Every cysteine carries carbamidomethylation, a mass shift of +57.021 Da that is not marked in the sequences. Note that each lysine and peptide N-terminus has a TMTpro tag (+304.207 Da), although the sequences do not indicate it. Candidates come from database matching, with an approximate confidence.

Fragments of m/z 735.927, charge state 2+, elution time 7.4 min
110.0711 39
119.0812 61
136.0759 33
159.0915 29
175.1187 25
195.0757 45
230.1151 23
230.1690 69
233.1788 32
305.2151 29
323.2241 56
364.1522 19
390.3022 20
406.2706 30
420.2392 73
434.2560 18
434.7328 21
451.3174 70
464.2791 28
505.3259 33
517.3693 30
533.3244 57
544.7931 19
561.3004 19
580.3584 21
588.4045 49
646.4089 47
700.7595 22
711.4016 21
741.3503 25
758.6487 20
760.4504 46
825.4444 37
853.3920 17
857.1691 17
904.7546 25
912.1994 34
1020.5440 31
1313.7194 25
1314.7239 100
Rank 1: DILNMEK [near certain, 99%]
Mods: only the fixed ones | Cleavages seen: 6 of 6 | Protein: Carbamoyl-phosphate synthase [ammonia], mitochondrial (CPS1, P31327) | Residues: 883-889 | Taxon: Homo sapiens | Measured neutral mass: 1469.839 Da
Explained peaks: 420.2392 is b1 | 451.3174 is y1 | 533.3244 is b2 | 646.4089 is b3 | 760.4504 is b4 | 825.4444 is y4 | 505.3259 is a2 | 305.2151 is intact tag | 580.3584 is y2 | 711.4016 is y3

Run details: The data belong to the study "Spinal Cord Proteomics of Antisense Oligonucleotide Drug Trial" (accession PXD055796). Sample from Homo sapiens. Sample details: run type: fraction series; material: spinal cord tissue; extract: high-pH reversed-phase peptide fraction; fraction: 87. Proteolysis: trypsin. Acquired on Orbitrap Astral with HCD.